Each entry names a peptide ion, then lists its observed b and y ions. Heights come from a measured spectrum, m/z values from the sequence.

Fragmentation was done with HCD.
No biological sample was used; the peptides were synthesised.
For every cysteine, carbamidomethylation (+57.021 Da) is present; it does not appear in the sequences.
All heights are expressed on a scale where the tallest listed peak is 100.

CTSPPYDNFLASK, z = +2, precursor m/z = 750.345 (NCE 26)
147.113 14 y1
234.145 5 y2
262.086 28 b2
349.118 19 b3
527.764 5 y9 2+
576.290 100 y10 2+
619.806 20 y11 2+
957.468 4 y8
1054.520 31 y9
1151.573 70 y10
1238.605 31 y11

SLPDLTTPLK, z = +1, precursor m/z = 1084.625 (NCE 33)
147.113 13 y1
298.176 15 b3
357.250 100 y3
413.203 9 b4
458.297 37 y4
526.287 6 b5
559.345 17 y5
672.429 14 y6
884.509 33 y8

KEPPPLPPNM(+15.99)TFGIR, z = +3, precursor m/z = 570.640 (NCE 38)
175.119 52 y1
226.629 11 b4 2+
258.145 47 b2
275.155 11 b5 2+
288.203 11 y2
345.224 22 y3
355.198 47 b3
452.250 100 b4
476.239 33 y8 2+
485.771 3 b9 2+
492.293 32 y4
524.766 96 y9 2+
549.303 11 b5
559.289 9 b10 2+
593.341 40 y5
662.387 98 b6
678.361 6 y12 2+
740.376 11 y6
791.408 19 y14 2+
854.419 17 y7
951.472 48 y8
970.536 3 b9
1048.524 15 y9
1365.687 3 b12

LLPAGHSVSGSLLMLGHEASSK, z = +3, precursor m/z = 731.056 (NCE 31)
147.113 11 y1
227.175 29 b2
234.145 10 y2
321.177 9 y3
324.228 2 b3
329.661 9 y6 2+
358.172 12 y7 2+
392.214 18 y4
414.714 21 y8 2+
480.234 18 y9 2+
503.769 35 b11 2+
521.257 20 y5
536.776 14 y10 2+
560.311 7 b12 2+
593.318 2 y11 2+
616.854 5 b13 2+
658.315 27 y6
665.345 4 y13 2+
708.861 13 y14 2+
715.337 100 y7
758.395 6 y15 2+
801.911 14 y16 2+
828.421 61 y8
862.478 2 b9
870.441 12 y17 2+
898.952 17 y18 2+
900.477 2 b18 2+
934.470 9 y19 2+
959.461 56 y9
982.997 68 y20 2+
1006.532 38 b11
1072.546 24 y10
1119.616 16 b12
1185.630 4 y11
1232.700 9 b13
1272.662 2 y12
1329.683 7 y13
1363.740 3 b14
1416.715 10 y14
1515.784 3 y15
1602.816 6 y16

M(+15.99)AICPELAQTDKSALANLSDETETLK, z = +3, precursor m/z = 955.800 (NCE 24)
147.113 2 y1
219.080 53 b2
260.197 4 y2
332.164 100 b3
361.245 5 y3
492.194 31 b4
720.377 7 y6
766.858 7 b14 2+
823.400 4 b15 2+
831.374 5 b7
835.404 8 y7
867.941 4 y16 2+
902.411 11 b8
915.940 6 b17 2+
922.436 39 y8
972.482 8 b18 2+
982.495 7 y18 2+
1018.013 10 y19 2+
1035.520 14 y9
1074.555 5 y20 2+
1149.563 18 y10
1187.603 69 y22 2+
1220.600 17 y11
1267.618 53 y23 2+
1324.160 9 y24 2+
1333.685 10 y12

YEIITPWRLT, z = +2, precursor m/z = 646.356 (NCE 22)
120.066 4 y1
293.113 75 b2
406.197 54 b3
500.303 10 y8 2+
519.281 26 b4
575.330 4 y4
586.827 11 b9 2+
620.329 27 b5
672.383 98 y5
773.430 100 y6
886.515 63 y7
999.599 49 y8
1059.562 3 b8

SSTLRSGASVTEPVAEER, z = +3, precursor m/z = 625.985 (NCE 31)
175.071 3 b2
175.119 5 y1
276.119 1 b3
302.158 1 y5 2+
304.162 8 y2
350.685 35 y6 2+
380.701 1 b8 2+
389.203 1 b4
415.206 4 y7 2+
424.217 2 b9 2+
433.204 4 y3
465.730 1 y8 2+
473.751 1 b10 2+
504.241 21 y4
515.264 6 y9 2+
524.275 6 b11 2+
545.304 3 b5
588.796 1 b12 2+
603.310 11 y5
632.336 1 b6
637.323 1 b13 2+
666.326 1 y13 2+
689.358 1 b7
700.362 100 y6
744.376 1 y14 2+
760.395 9 b8
800.918 1 y15 2+
829.405 24 y7
847.427 21 b9
851.442 4 y16 2+
894.958 1 y17 2+
930.453 21 y8
946.495 16 b10
1029.521 8 y9
1047.543 5 b11
1116.553 1 y10
1176.585 12 b12

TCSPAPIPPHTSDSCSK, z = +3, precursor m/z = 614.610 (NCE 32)
147.113 2 y1
234.145 2 y2
262.086 24 b2
349.118 10 b3
446.170 1 b4
461.190 7 y8 2+
481.208 5 y4
509.717 6 y9 2+
517.208 3 b5
558.243 100 y10 2+
596.234 1 y5
663.311 14 y12 2+
683.266 3 y6
698.830 7 y13 2+
727.344 2 b7
747.356 11 y14 2+
784.314 5 y7
790.872 14 y15 2+
921.373 8 y8
1018.426 11 y9
1115.479 42 y10
1228.563 2 y11
1325.615 4 y12
1396.653 1 y13

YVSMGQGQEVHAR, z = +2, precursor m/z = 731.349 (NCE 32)
175.119 10 y1
246.156 18 y2
263.139 36 b2
350.171 34 b3
383.215 28 y3
398.707 3 y7 2+
462.736 2 y8 2+
481.212 1 b4
482.283 17 y4
491.247 18 y9 2+
538.233 1 b5
556.767 10 y10 2+
600.283 36 y11 2+
611.326 16 y5
649.817 6 y12 2+
666.292 1 b6
723.313 1 b7
739.385 12 y6
796.406 68 y7
924.465 18 y8
980.414 1 b9
981.486 84 y9
1112.527 26 y10
1199.559 100 y11
1216.542 2 b11
1287.579 1 b12
1298.627 2 y12

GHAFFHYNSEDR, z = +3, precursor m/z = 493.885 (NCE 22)
175.119 8 y1
195.088 50 b2
266.125 8 b3
290.146 6 y2
349.164 25 b6 2+
392.167 7 y6 2+
430.696 11 b7 2+
460.696 7 y7 2+
487.717 9 b8 2+
506.221 9 y4
560.262 6 b5
607.765 20 y9 2+
620.263 19 y5
643.283 100 y10 2+
653.268 7 b11 2+
697.320 6 b6
783.327 18 y6

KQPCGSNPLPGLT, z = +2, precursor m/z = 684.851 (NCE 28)
120.066 3 y1
233.150 10 y2
257.161 3 b2
290.171 2 y3
386.674 4 b7 2+
387.224 100 y4
435.200 9 b8 2+
491.742 4 b9 2+
500.308 1 y5
514.244 1 b4
540.269 2 b10 2+
568.779 6 b11 2+
571.266 1 b5
597.361 3 y6
625.322 6 b12 2+
658.298 1 b6
711.404 1 y7
772.341 16 b7
869.393 1 b8
982.477 64 b9
1112.541 4 y11
1136.552 5 b11

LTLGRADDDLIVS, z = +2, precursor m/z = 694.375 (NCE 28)
106.050 1 y1
205.118 59 y2
215.139 4 b2
318.202 2 y3
328.223 1 b3
431.286 1 y4
479.235 18 b9 2+
535.777 37 b10 2+
541.346 1 b5
592.320 10 b11 2+
612.383 1 b6
641.854 1 b12 2+
727.410 2 b7
842.437 4 b8
957.464 31 b9
1060.527 1 y10
1070.548 100 b10
1173.611 1 y11
1183.632 79 b11
1274.659 1 y12
1282.700 1 b12

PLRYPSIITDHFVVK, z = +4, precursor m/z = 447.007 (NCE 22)
147.113 39 y1
173.128 10 y3 2+
211.144 10 b2
246.181 17 y2
265.658 12 b4 2+
314.184 6 b5 2+
315.192 36 y5 2+
320.183 7 y8 3+
345.250 17 y3
357.700 40 b6 2+
367.245 5 b3
414.242 23 b7 2+
419.240 22 y11 3+
423.229 30 y7 2+
431.903 69 b11 3+
470.784 10 b8 2+
479.771 75 y8 2+
480.926 44 b12 3+
492.318 42 y4
513.949 31 b13 3+
525.628 35 y13 3+
530.309 17 b4
536.313 23 y9 2+
546.972 8 b14 3+
563.323 100 y14 3+
578.822 35 b10 2+
579.830 19 y10 2+
628.356 12 y11 2+
647.351 16 b11 2+
714.393 18 b6
720.885 9 b12 2+
744.404 8 y6
770.420 30 b13 2+
827.477 18 b7
845.452 11 y7